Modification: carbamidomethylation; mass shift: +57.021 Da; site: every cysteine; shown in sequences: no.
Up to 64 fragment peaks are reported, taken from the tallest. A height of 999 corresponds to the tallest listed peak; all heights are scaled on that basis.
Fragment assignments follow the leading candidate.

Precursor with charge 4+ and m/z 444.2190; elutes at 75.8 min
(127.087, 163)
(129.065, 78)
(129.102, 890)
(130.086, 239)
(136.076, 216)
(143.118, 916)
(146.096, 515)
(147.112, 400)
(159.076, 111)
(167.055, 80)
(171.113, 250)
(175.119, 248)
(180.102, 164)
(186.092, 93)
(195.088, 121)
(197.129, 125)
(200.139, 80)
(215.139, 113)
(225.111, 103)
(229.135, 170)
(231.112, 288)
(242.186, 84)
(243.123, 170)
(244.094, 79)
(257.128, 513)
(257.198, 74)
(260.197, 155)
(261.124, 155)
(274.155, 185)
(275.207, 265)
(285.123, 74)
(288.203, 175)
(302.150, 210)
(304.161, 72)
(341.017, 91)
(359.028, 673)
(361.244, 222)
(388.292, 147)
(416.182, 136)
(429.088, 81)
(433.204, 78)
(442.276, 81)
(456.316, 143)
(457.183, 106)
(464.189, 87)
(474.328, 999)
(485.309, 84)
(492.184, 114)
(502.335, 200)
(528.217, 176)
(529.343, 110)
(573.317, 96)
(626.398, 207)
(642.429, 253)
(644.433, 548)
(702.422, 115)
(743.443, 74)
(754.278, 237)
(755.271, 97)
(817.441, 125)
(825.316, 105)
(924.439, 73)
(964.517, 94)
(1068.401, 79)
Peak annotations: y1 at 147.112; y2 at 275.207; y3 at 388.292; y4 at 502.335; y7 at 817.441; y8 at 964.517; b2 at 302.150; y1-H2O at 129.102; y1-NH3 at 130.086; y2-H2O at 257.198; y4-NH3 at 485.309; b2-NH3 at 285.123; a1 at 127.087; a2 at 274.155
Potential peptides:
#1 (+26)-QFQDAGHFDAENIKK (85%)
Modified residues: an acetaldehyde adduct on the N-terminus
Share of listed intensity explained: 24%
Bond coverage: 7 of 14
Taxon: Mus musculus
Order not fixed by the main ion series: Q1-F2, Q3-H7, D9-E11

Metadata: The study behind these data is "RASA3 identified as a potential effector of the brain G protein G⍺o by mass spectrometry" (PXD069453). Material from Mus musculus was analysed. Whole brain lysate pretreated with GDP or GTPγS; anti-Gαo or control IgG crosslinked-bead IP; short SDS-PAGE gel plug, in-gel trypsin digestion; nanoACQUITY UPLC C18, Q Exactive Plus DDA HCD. Recorded for this sample: material: whole brain lysate immunoprecipitate; treatment: anti-Gαo IP, GTPγS; dose: 100 µM nucleotide; extract: gel plug in-gel tryptic digest. Digestion: trypsin. Instrument | Q Exactive Plus.